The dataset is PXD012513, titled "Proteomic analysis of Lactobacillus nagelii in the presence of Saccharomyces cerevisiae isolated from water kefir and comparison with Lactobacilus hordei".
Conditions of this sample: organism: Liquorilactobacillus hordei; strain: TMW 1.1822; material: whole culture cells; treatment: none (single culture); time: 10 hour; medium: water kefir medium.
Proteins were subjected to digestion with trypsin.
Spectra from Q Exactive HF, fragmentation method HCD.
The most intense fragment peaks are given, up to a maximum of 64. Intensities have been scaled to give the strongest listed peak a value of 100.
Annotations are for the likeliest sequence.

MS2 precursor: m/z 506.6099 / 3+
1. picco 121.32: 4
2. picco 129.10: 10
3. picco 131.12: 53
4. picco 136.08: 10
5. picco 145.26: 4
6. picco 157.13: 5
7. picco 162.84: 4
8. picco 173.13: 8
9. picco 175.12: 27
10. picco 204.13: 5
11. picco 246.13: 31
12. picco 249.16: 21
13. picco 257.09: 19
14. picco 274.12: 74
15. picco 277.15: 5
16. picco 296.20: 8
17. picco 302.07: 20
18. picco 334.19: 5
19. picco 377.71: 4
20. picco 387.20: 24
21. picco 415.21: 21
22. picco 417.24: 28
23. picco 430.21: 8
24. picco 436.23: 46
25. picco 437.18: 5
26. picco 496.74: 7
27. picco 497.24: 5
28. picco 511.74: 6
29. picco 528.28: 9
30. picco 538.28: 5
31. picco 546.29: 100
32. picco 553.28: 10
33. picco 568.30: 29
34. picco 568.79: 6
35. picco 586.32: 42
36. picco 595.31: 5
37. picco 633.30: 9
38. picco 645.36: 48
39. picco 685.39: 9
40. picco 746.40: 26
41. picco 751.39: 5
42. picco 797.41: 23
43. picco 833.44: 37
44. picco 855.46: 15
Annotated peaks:
mz,ion
175.12,y1
296.20,b3-NH3
334.19,b7-H2O++
377.71,b8-H2O++
417.24,y3
528.28,y4-H2O
546.29,y4
568.30,b6-H2O
586.32,b6
645.36,y5
685.39,b7
746.40,y6
833.44,y7
855.46,b9-H2O
Sequence: KLADASVSTVEIER (99%)
Modified residues: none | Calculated monoisotopic mass: 1516.8097 Da | Intensity explained: 46% | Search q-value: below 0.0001 | Protein: Small ribosomal subunit protein uS3 (rpsC, A0A3Q8CXY8) | Residues: 45-58 | Neutral mass: 1516.808 Da | Order taken from the database: K1-S6, I12-E13